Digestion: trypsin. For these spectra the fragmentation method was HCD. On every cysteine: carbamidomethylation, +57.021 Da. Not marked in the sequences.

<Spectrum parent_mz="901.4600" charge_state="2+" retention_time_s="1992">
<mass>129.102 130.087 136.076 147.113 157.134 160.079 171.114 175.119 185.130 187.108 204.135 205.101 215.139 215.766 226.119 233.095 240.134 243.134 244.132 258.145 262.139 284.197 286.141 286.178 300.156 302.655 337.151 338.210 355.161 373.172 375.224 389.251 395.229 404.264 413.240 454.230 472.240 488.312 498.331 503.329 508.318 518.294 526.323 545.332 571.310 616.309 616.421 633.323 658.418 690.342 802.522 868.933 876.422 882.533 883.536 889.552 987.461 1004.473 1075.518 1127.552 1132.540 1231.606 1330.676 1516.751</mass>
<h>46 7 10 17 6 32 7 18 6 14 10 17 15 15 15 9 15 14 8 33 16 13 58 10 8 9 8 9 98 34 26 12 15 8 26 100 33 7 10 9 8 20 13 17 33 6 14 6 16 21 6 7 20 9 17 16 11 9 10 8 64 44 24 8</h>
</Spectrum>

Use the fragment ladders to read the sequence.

Precursor m/z 901.4600, charge 2+, neutral mass 1800.905 Da.

y ladder from the C-terminus, baseline water + proton = 19.018:
y1 147.113: +128.095 = K
y2 204.135: +57.022 = G
y4 389.251: +185.116 = a gap (could be G + K, in either order)
y5 518.294: +129.043 = E
y6 633.323: +115.029 = D
y7 690.342: +57.019 = G
y8 876.422: +186.080 = W
y9 1004.473: +128.051 = Q
y10 1075.518: +71.045 = A
y11 1132.540: +57.022 = G
y12 1231.606: +99.066 = V
y13 1330.676: +99.070 = V
How far from the last y ion to MH+? 471.24 = a gap (residues unknown)

b series (read from the N-terminus; start 1.007, a proton):
b? 286.141: +285.134 = a gap (could be E + R, or V + W, in either order)
b? 373.172: +87.031 = S
b? 472.240: +99.068 = V
b? 571.310: +99.070 = V

Combined: [gap 285.134]SVVVGAQWGDE[gap 185.116]GK. These steps give only the mass of each gap.

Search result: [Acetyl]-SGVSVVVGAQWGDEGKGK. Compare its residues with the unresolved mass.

- [Acetyl]-SGV: calculated 285.132, observed 285.134
- GK: calculated 185.116, observed 185.116
Calculated mass 1800.901 Da; observed 1800.905 Da.

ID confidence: 0.99
Marked peaks: 129.102 [y1-H2O+] | 130.087 [y1-NH3+] | 147.113 [y1+] | 187.108 [y2-NH3+] | 204.135 [y2+] | 226.119 [internal GVS-H2O] | 244.132 [internal GVS] | 258.145 [a3+] | 286.141 [b3+] | 286.178 [internal VSV] | 355.161 [b4-H2O+] | 373.172 [b4+] | 389.251 [y4+] | 454.230 [b5-H2O+] | 472.240 [b5+] | 518.294 [y5+] | 571.310 [b6+] | 616.309 [y12++] | 633.323 [y6+] | 690.342 [y7+] | 876.422 [y8+] | 987.461 [y9-NH3+] | 1004.473 [y9+] | 1075.518 [y10+] | 1132.540 [y11+] | 1231.606 [y12+] | 1330.676 [y13+]